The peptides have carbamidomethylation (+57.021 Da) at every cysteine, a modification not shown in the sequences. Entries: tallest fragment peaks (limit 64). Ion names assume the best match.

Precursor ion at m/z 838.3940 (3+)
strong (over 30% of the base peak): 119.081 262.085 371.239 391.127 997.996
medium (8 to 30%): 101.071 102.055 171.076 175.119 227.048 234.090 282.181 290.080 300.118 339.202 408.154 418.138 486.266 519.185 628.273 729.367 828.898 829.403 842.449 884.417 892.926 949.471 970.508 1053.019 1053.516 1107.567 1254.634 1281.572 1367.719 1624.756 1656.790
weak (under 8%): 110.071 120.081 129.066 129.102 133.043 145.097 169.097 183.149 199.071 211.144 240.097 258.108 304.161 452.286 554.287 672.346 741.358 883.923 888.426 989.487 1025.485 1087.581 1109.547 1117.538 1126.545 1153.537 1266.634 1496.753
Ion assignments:
m/z 175.119: y1
m/z 371.239: y3
m/z 486.266: y4
m/z 672.346: y5
m/z 729.367: y6
m/z 842.449: y7
m/z 970.508: y8
m/z 1107.567: y9
m/z 554.287: y9++
m/z 1254.634: y10
m/z 1367.719: y11
m/z 1496.753: y12
m/z 1656.790: y13
m/z 828.898: y13++
m/z 892.926: y14++
m/z 949.471: y15++
m/z 997.996: y16++
m/z 1126.545: y18++
m/z 262.085: b2
m/z 391.127: b3
m/z 519.185: b4
m/z 883.923: y14-H2O++
m/z 884.417: y14-NH3++
m/z 989.487: y16-NH3++
m/z 1053.019: y17-H2O++
m/z 1053.516: y17-NH3++
m/z 1117.538: y18-H2O++
m/z 234.090: a2
m/z 183.149: PL-CO internal
m/z 211.144: PL internal
m/z 240.097: EQ-H2O internal
m/z 258.108: EQ internal
m/z 290.080: CE internal
m/z 339.202: QPL internal
m/z 418.138: CEQ internal
m/z 628.273: PLQCE internal
m/z 741.358: PLQCEI internal
m/z 101.071: Imm-Q
m/z 102.055: Imm-E
m/z 110.071: Imm-H
m/z 120.081: Imm-F
m/z 133.043: Imm-C(cam)
m/z 829.403: y13++ M+1
Peptide matches: {"TCEQPLQCEIFHQLGWDPVR": "near certain"}
Mods: only the fixed ones; Formula: C110H165N31O33S2; Bond coverage: 17 of 19; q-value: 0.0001; From protein: Unconventional myosin-XVIIIb (MYO18B, Q8IUG5); Location: 1076-1095

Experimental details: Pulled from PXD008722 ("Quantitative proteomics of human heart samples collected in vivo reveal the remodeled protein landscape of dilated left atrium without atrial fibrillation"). The sample analysed here came from Homo sapiens. Sample details: material: right atrium biopsy; clinical group: mitral valve regurgitation; fraction: 2. enzyme=trypsin. Fragment spectra were generated by HCD and measured on Q Exactive.